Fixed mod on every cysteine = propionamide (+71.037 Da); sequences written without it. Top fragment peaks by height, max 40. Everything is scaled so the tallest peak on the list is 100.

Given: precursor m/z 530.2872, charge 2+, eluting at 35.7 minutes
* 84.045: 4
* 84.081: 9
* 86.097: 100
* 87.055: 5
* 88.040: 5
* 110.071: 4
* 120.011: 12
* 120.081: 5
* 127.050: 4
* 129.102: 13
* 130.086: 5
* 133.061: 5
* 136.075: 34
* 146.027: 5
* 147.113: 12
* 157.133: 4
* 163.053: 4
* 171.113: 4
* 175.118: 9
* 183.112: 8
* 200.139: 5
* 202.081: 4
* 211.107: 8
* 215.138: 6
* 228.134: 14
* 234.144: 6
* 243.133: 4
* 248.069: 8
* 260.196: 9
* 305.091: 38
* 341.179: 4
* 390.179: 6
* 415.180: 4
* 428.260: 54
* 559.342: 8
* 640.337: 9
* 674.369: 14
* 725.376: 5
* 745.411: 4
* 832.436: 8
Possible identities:
1) INSAN[Deamidated]GLEIK | 99%
Share of listed intensity explained: 47%; Backbone bonds with an ion: 6 of 9; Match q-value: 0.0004; Protein match: Limbic system-associated membrane protein (LSAMP, Q13449); Residues: 258-267; Species: Homo sapiens; Measured neutral mass: 1058.560 Da
Ions assigned:
86.097  imm(L/I)
674.369  y6+
228.134  b2+
129.102  y1-H2O+
147.113  y1+
84.081  imm(K-NH3)
260.196  y2+
211.107  b2-NH3+
832.436  y8+
559.342  y5+
130.086  y1-NH3+
87.055  imm(N)
200.139  a2+
745.411  y7+
84.045  imm(E-H2O)
415.180  N[Deamidated]GLE internal

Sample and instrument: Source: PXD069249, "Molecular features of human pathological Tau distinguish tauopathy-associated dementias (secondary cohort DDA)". Species of origin: Homo sapiens. Brain homogenised, sarkosyl-insoluble fraction isolated, FASP digestion with trypsin, C18 desalting; nanoLC (120 min gradient, C18) on Q Exactive, label-free DDA with HCD. Sample conditions: material: brain tissue, Brodmann area 39; extract: sarkosyl-insoluble fraction; clinical group: corticobasal degeneration. Protease for the digest: trypsin. Instrument = Q Exactive HF; fragmentation = HCD.